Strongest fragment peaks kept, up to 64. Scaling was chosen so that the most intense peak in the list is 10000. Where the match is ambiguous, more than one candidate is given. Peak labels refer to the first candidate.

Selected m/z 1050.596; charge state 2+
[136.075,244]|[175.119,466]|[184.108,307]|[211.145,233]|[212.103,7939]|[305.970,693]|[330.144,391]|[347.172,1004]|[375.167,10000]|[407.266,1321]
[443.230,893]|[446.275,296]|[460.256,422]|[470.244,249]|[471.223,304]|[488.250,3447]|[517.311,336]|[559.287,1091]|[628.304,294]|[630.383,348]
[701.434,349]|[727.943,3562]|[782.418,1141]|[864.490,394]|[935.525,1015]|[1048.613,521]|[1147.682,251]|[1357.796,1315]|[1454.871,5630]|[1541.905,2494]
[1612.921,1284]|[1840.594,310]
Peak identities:
y1: 175.119
y4: 446.275
y5: 517.311
y6: 630.383
y7: 701.434
y8: 864.490
y9: 935.525
y10: 1048.613
y11: 1147.682
y13: 1357.796
y14: 1454.871
y14^2: 727.943
y15: 1541.905
y16: 1612.921
b2: 212.103
b3: 375.167
b4: 488.250
b5: 559.287
b4-H2O: 470.244
b4-NH3: 471.223
b6-H2O: 628.304
a2: 184.108
a3: 347.172
a4: 460.256
PL internal: 211.145
PPLV internal: 407.266
immonium Y: 136.075
Hits:
* (+26)-ANYLASPPLVIAYAIAGTIR (0.80)
* something unlisted (0.20)

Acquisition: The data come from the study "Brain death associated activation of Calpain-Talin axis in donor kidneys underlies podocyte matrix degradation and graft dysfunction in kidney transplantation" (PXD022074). The sample was obtained from Homo sapiens. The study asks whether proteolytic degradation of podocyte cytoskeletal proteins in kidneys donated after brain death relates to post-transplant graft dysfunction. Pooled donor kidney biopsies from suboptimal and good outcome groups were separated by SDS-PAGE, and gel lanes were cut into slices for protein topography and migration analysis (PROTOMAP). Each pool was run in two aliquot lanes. Sample details: run type: fraction series; material: kidney cortex biopsy, pooled; fraction: gel slice 08. The sample was digested using trypsin. These spectra were measured on Q Exactive HF.